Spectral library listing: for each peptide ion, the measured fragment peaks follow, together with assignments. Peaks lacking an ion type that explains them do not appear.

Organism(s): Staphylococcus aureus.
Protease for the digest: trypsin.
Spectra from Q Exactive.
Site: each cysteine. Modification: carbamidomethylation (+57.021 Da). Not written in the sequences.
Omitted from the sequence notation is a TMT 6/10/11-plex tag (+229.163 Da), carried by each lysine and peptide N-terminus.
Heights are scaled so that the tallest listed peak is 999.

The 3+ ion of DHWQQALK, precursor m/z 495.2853
[101.0712,176] Imm-Q;[110.0714,76] Imm-H;[159.0914,934] Imm-W;[230.1698,247] cleaved tag
[315.1446,32] int WQ;[345.1964,431] b1;[376.2751,493] y1;[454.2604,376] a2
[482.2552,999] b2;[489.3587,389] y2;[560.3958,335] y3;[640.3397,140] a3
[668.3344,270] b3;[670.4438,57] y4-H2O;[671.4273,121] y4-NH3;[688.4540,154] y4
[768.3975,58] a4;[796.3927,226] b4;[799.4864,80] y5-NH3;[816.5126,26] y5
[907.4246,29] b5-NH3;[924.4515,65] b5
P(correct): 99%

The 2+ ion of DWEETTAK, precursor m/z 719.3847
[230.1701,955] cleaved tag;[345.1971,389] b1;[376.2755,999] y1;[447.3126,147] y2
[503.2807,88] a2;[531.2729,101] b2;[548.3610,134] y3;[632.3235,74] a3
[649.4084,184] y4;[660.3193,209] b3;[761.3666,68] a4;[778.4500,153] y5
[789.3616,196] b4;[890.4092,106] b5;[907.4933,108] y6;[973.4454,64] b6-H2O
[991.4570,94] b6;[1062.4943,76] b7;[1093.5731,164] y7
P(correct): 99%

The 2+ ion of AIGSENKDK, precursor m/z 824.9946
[230.1698,909] cleaved tag;[273.2119,179] a1;[301.2068,528] b1;[376.2751,763] y1
[386.2956,115] a2;[414.2909,295] b2;[471.3121,120] b3;[473.2920,42] y2-H2O
[481.8045,86] y4++;[491.3017,88] y2;[558.3445,72] b4;[579.8464,40] b7++
[659.3921,49] a5;[687.3860,121] b5;[801.4288,61] b6;[848.5592,72] y3
[962.6028,154] y4;[1091.6433,61] y5;[1158.6860,64] b7;[1178.6786,165] y6
[1235.6974,548] y7;[1273.7131,999] b8;[1348.7819,469] y8
P(correct): 99%